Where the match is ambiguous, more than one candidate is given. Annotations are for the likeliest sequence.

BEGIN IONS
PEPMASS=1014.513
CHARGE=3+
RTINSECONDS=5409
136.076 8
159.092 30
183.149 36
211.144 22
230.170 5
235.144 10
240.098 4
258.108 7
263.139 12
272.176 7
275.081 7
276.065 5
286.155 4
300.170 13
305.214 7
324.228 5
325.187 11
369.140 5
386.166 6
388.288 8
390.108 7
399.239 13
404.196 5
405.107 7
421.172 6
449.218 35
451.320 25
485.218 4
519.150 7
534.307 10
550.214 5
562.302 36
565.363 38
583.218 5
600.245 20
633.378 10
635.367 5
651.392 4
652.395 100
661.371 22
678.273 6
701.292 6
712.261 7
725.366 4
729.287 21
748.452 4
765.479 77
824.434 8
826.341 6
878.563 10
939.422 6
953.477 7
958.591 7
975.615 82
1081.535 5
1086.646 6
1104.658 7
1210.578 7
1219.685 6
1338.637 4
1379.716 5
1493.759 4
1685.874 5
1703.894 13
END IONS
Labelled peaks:
  451.320 y1
  565.363 y2
  652.395 y3
  765.479 y4
  878.563 y5
  975.615 y6
  1104.658 y7
  1219.685 y8
  1379.716 y9
  1493.759 y10
  1703.894 y12
  263.139 b2
  449.218 b3
  562.302 b4
  661.371 b5
  824.434 b6
  953.477 b7
  1081.535 b8
  1210.578 b9
  1338.637 b10
  635.367 y3-17
  748.452 y4-17
  958.591 y6-17
  1086.646 y7-18
  1685.874 y12-18
  235.144 a2
  534.307 a4
  633.378 a5
  183.149 int(PL-28)
  211.144 int(PL)
  240.098 int(EQ-18)
  258.108 int(EQ)
  272.176 int(WL-28)
  275.081 int(NC(cam))
  276.065 int(C(cam)D)
  286.155 int(VW)
  300.170 int(WL)
  324.228 int(PIL)
  325.187 int(PLN)
  386.166 int(QEQ)
  390.108 int(NC(cam)D)
  399.239 int(VWL)
  405.107 int(C(cam)DE)
  421.172 int(YEQ)
  485.218 int(PLNC(cam))
  519.150 int(NC(cam)DE)
  550.214 int(YEQE)
  600.245 int(PLNC(cam)D)
  729.287 int(PLNC(cam)DE)
  136.076 Y immonium
  159.092 W immonium
  305.214 cleaved tag
Best candidate: YVWLVYEQEQPLNC(cam)DEPILSNK(tmtpro) (99%)
Mods: carbamidomethylation on C14 and a TMTpro tag on K22
Molecular formula: C132[13C]7H210N30[15N]2O42S
Share of listed intensity explained: 93%
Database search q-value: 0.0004
Protein match: Phosphatidylethanolamine-binding protein 1 (Pebp1, P31044)
Residues: 120-141
Stretches of unproven order: Y1-V2, P11-L12

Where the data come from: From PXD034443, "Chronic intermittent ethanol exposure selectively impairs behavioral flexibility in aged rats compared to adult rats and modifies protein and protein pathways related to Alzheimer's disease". Sample origin: Rattus norvegicus. Conditions of this sample: material: hippocampus; time: young adult (8 weeks old at start); tmt mix: ethanol gavage and water gavage rats; fraction: 21. Protein cleavage by trypsin. These spectra were measured on Q Exactive HF.